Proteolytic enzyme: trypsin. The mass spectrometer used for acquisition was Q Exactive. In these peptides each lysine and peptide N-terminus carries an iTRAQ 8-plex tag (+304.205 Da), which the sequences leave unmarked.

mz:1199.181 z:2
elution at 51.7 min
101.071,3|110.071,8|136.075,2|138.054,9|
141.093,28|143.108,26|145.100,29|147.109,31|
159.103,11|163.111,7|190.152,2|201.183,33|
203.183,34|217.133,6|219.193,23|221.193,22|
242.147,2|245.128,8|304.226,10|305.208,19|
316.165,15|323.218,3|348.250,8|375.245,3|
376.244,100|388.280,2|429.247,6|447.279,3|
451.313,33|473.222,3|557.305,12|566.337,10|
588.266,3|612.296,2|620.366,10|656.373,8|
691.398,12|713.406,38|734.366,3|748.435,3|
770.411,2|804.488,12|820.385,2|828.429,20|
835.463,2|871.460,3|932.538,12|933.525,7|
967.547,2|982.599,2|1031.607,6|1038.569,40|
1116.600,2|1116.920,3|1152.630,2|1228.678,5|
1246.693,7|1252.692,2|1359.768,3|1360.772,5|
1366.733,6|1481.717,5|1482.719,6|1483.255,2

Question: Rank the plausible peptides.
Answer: APFALQVNTLPLN[Deamidated]FDK
Conf.: 99%

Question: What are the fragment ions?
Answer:
| m/z | ion |
|---|---|
| 101.071 | immonium Q |
| 217.133 | int PF-CO |
| 242.147 | int LQ |
| 245.128 | int PF |
| 305.208 | tag ion |
| 348.250 | a1 |
| 376.244 | b1 |
| 429.247 | int PFAL |
| 451.313 | y1 |
| 566.337 | y2 |
| 620.366 | b3 |
| 691.398 | b4 |
| 713.406 | y3 |
| 804.488 | b5 |
| 828.429 | y4 |
| 932.538 | b6 |
| 1031.607 | b7 |
| 1038.569 | y6 |
| 1228.678 | b9-H2O |
| 1246.693 | b9 |
| 1252.692 | y8 |
| 1359.768 | b10 |
| 1366.733 | y9 |

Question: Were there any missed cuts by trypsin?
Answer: None were missed.

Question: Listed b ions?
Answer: b1, b3, b4, b5, b6, b7, b9 and b10.